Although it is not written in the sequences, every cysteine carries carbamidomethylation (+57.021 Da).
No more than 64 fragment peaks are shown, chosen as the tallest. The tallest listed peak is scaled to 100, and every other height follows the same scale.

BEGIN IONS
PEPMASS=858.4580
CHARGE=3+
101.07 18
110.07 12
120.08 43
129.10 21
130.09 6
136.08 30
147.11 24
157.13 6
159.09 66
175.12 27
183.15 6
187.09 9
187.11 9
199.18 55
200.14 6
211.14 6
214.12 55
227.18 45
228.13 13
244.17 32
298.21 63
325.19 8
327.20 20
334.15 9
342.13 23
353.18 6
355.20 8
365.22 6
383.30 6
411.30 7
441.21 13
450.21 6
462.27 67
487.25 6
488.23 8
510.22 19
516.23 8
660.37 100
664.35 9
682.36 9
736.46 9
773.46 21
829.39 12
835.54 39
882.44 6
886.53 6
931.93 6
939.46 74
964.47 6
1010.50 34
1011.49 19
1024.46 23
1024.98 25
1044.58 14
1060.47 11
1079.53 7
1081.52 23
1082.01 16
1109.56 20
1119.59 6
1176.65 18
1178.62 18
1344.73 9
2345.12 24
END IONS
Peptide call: VNLMNIWHAVYTSGTLLPTPFAK, high, 90%
Modified residues: none
Precursor error: +0.4 ppm
Intensity explained: 38%
Backbone bonds with an ion: 10 of 22
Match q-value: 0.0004
Species: Trypanosoma brucei
Measured neutral mass: 2572.352 Da
Identified fragments:
110.07,imm. H
120.08,imm. F
129.10,y1-H2O
130.09,y1-NH3
136.08,imm. Y
147.11,y1
159.09,imm. W
200.14,y2-H2O
214.12,b2
327.20,b3
365.22,y3
462.27,y4
660.37,y6
773.46,y7
886.53,y8
1079.53,b9
1178.62,b10

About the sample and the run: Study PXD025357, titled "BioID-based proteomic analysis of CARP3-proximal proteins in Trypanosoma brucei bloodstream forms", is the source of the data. The sample was prepared from Trypanosoma brucei. Digestion: trypsin. Spectra were acquired on Q Exactive. Note that fragments of known charge are reported as if singly charged.